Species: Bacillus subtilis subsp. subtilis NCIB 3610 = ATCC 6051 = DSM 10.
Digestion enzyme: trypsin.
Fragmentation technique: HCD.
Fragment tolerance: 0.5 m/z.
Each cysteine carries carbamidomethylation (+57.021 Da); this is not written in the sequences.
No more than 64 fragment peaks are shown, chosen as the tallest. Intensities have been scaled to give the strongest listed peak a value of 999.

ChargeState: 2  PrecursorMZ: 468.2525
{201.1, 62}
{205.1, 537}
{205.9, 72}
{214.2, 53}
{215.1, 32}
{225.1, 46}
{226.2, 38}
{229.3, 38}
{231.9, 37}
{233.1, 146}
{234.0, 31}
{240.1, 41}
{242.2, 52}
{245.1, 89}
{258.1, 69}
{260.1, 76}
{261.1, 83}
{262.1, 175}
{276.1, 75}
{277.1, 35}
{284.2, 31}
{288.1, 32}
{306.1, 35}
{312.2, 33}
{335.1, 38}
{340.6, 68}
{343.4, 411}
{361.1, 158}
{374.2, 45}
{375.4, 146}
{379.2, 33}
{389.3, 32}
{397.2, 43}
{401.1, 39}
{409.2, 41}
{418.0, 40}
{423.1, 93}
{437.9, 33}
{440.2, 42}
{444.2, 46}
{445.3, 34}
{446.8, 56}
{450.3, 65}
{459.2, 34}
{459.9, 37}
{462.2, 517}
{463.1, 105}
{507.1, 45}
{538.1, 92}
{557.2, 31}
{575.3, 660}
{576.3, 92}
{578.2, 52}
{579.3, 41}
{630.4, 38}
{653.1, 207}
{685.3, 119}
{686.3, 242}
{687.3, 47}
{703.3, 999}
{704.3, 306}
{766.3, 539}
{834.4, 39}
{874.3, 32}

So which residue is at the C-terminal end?
The residue is arginine (R).

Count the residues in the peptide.
8 amino acid residues.

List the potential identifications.
* TMQLSISR, near certain

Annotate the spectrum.
a2+	205.1
b2+	233.1
y2-NH3+	245.1
y2+	262.1
y5++	288.1
b3+	361.1
y4-H2O+	444.2
y4+	462.2
y4+ isotope	463.1
y5+	575.3
y5+ isotope	576.3
y6-NH3+	686.3
y6-NH3+ isotope	687.3
y6+	703.3
y6+ isotope	704.3
y7+	834.4

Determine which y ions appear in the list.
y2, y4, y5, y6 and y7.

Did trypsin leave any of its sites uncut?
It has none.

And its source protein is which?
Uncharacterized oxidoreductase YvaG (yvaG, O32229), residues 159 to 166.

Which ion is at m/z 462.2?
m/z 462.2 represents y4+, namely the last 4 residues (SISR), charge 1+.